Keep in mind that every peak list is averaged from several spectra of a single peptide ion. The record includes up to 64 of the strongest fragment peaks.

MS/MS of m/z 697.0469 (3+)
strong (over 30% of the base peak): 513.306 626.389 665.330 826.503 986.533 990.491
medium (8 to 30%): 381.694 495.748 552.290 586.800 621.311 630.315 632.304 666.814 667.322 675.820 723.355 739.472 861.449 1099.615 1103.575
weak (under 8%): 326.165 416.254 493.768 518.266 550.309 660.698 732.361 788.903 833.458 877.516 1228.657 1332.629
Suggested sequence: RPTYFPVELC[Carbamidomethyl]SLLPLQR (firm)
Formula: C96H153N25O25S | Monoisotopic mass: 2088.1190 Da | Intensity explained: 93% | Bonds covered: 11 of 16 | Order not fixed by the main ion series: R1-Y4, L15-R17
Ions assigned:
416.254: y3 +LQR
513.306: y4 +P
626.389: y5 +L
739.472: y6 +L
826.503: y7 +S
986.533: y8 +C[Carbamidomethyl]
493.768: y8²⁺
1099.615: y9 +L
550.309: y9²⁺
1228.657: y10 +E
518.266: b4
665.330: b5 +F
381.694: b6²⁺ +P
861.449: b7 +V
990.491: b8 +E
495.748: b8²⁺
1103.575: b9 +L
552.290: b9²⁺
632.304: b10²⁺ +C[Carbamidomethyl]
675.820: b11²⁺ +S
732.361: b12²⁺ +L
788.903: b13²⁺ +L
1332.629: b11-H2O
666.814: b11-H2O²⁺
723.355: b12-H2O²⁺
833.458: a7
326.165: PVE internal
667.322: b11-H2O²⁺ isotope

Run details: The sample was prepared from Zea mays. Note that fragmentation was by CID.